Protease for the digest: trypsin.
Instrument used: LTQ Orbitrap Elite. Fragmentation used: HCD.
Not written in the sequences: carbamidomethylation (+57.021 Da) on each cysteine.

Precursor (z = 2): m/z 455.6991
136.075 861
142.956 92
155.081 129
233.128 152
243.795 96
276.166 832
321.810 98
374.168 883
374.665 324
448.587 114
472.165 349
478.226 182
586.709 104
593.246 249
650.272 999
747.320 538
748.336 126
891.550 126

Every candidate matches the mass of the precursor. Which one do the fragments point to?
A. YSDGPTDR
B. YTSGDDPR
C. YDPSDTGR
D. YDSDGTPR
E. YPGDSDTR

E fits best.

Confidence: very strong
Marked peaks:
276.166: y(2) +TR
478.226: y(4) +SD
593.246: y(5) +D
650.272: y(6) +G
747.320: y(7) +P
374.168: y(7)++
233.128: a(2)
155.081: internal PG
472.165: internal PGDSD
136.075: immonium Y